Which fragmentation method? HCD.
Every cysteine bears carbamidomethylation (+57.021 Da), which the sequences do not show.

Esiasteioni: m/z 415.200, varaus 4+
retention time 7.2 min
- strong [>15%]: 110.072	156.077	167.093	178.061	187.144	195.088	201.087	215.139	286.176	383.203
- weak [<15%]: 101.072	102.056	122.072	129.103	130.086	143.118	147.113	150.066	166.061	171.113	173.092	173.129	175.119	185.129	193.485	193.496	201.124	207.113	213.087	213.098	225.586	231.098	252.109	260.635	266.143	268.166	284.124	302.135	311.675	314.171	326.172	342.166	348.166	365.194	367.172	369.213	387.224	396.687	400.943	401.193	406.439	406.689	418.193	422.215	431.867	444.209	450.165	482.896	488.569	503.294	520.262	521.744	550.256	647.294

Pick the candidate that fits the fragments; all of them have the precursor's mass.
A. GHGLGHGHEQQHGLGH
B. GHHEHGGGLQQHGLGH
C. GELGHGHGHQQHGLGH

GHGLGHGHEQQHGLGH, choice A.

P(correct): 0.99
Ion assignments: imm. H at 110.072; b2 at 195.088; y1 at 156.077; a2 at 167.093; y4 at 383.203; y2 at 213.098; y15++++ at 400.943; y14+++ at 488.569; y5 at 520.262; imm. E at 102.056; y5++ at 260.635; imm. Q at 101.072; y10+++ at 367.172; y10++ at 550.256; b4 at 365.194; y12++ at 647.294; y12+++ at 431.867; b3 at 252.109; y9++ at 521.744; y15++++ isotope at 401.193; b5 at 422.215; y9+++ at 348.166; y8-H2O++ at 444.209